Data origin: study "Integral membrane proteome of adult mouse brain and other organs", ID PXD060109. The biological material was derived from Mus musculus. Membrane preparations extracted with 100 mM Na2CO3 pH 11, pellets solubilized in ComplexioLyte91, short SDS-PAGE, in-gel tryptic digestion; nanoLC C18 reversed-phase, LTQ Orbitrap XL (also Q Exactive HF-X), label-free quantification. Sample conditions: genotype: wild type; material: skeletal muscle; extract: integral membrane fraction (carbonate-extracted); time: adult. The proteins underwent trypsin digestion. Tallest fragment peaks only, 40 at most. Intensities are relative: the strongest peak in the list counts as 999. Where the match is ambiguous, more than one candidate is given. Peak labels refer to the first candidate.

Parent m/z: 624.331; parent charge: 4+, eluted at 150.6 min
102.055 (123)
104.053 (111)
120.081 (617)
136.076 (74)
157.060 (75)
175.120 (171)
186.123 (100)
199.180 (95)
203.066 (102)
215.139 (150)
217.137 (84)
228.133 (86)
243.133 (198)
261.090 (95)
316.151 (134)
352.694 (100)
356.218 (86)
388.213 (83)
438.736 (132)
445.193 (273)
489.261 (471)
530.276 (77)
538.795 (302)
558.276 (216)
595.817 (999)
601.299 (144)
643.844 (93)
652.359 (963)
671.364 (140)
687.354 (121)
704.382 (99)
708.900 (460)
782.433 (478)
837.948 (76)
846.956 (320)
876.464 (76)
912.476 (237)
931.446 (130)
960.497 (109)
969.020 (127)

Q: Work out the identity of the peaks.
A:
imm. E: 102.055
imm. M: 104.053
imm. F: 120.081
y1: 175.120
b2: 203.066
internal IE-CO: 215.139
internal LN: 228.133
internal IE: 243.133
internal ME: 261.090
b3: 316.151
y5++: 352.694
internal IEI: 356.218
y6++: 388.213
y7++: 438.736
b4: 445.193
y8++: 489.261
y9-NH3++: 530.276
y9++: 538.795
b5: 558.276
y10++: 595.817
y11-NH3++: 643.844
y11++: 652.359
b6: 671.364
y5-NH3: 687.354
y5: 704.382
y12++: 708.900
y13++: 782.433
y14-H2O++: 837.948
y14++: 846.956
y7: 876.464
y15++: 912.476
b8: 931.446
y8-NH3: 960.497
y16++: 969.020

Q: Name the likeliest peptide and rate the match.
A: SDIEILMEFLLNVTTAPEFRR
ID confidence: 99%